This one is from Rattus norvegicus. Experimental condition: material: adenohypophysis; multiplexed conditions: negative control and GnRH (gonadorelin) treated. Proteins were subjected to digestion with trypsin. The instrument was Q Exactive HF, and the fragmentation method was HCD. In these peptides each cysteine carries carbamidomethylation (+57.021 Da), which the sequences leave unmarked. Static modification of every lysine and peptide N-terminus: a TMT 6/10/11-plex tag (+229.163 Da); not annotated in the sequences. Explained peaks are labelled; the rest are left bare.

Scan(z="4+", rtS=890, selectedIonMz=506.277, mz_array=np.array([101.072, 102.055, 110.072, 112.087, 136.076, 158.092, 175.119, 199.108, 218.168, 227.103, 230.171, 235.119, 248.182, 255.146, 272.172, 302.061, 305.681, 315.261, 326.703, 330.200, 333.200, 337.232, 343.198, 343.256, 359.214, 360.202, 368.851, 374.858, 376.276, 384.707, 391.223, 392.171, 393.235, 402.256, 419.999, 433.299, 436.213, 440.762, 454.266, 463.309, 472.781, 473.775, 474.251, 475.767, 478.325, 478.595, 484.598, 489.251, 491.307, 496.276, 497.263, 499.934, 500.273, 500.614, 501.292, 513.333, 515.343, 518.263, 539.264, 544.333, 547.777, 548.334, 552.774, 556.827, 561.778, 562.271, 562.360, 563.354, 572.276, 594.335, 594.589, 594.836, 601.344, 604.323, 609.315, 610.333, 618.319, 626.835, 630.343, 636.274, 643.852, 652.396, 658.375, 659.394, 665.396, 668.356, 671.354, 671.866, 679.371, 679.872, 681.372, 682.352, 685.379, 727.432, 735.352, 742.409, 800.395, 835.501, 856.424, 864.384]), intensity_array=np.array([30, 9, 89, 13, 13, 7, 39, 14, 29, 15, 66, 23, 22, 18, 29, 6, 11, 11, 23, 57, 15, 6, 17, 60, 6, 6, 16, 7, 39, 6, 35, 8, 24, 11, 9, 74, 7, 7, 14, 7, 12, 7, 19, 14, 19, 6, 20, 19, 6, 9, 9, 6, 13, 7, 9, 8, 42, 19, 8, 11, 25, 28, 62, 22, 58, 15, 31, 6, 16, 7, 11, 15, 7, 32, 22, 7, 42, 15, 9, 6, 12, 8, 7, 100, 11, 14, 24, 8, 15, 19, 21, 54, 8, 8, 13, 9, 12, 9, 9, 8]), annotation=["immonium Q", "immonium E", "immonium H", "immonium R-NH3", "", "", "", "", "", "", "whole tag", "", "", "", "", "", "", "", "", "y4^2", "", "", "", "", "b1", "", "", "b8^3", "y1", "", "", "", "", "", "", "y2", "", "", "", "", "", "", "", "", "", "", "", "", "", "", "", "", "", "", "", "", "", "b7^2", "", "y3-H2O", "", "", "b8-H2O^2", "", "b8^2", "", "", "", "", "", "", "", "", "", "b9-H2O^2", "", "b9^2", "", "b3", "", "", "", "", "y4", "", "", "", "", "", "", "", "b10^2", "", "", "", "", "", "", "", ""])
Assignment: ERDHGPNSLQPEGK
Confidence: confident, 99%
Mods: only the fixed ones | Calculated mass: 2021.0696 Da | Intensity explained: 39% | Backbone bonds with an ion: 8 of 13 | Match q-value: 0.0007 | From protein: Prospero homeobox 1 (Prox1, A0A8I6A8R7) | Residues: 250-263
Probable second peptide in the scan: TAIHEVM(+15.99)EQGR (3+, m/z 505.93): y1 = 175.119 | y3 = 360.202 | b2 = 402.256 | b3 = 515.343 | y5 = 636.274 | b4 = 652.396 | y6 = 735.352 | y7 = 864.384